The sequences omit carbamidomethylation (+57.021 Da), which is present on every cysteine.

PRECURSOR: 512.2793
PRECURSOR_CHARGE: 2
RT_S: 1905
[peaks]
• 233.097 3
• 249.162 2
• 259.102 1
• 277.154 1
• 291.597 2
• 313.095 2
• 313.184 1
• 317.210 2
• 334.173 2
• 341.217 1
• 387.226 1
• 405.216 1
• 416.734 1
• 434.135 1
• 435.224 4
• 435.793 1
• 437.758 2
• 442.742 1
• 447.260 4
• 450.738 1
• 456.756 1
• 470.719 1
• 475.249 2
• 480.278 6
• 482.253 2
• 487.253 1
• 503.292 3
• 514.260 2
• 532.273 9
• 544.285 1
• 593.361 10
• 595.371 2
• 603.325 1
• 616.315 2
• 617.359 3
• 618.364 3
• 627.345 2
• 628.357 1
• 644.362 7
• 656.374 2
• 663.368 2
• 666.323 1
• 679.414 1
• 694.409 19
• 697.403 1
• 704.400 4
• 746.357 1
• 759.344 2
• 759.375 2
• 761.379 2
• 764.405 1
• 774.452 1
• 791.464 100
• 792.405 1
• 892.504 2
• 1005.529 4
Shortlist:
1. MTPTLYGIK	near certain, 99%
PTMs: none
Formula: C47H78N10O13S
Monoisotopic mass: 1022.5471 Da
Precursor mass error: -2.9 ppm
Cleavages seen: 5 of 8
Measured neutral mass: 1022.544 Da
Residues whose order the peaks leave open: Y6-K9
Fragment ions: 791.464 is y7 | 694.409 is y6 | 593.361 is y5 | 532.273 is int PTLYG | 480.278 is y4 | 447.260 is int LYGI | 435.224 is int TLYG | 233.097 is b2 | 334.173 is int LYG | 892.504 is y8 | 475.249 is int PTLY | 437.758 is y8-18^2 | 387.226 is y7-18^2 | 746.357 is b7-18 | 544.285 is b5 | 277.154 is int LY

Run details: Sample species: Caulobacter vibrioides NA1000. Experimental condition: strain: NA1000; medium: PYE. Digestion: trypsin. Run on timsTOF Pro.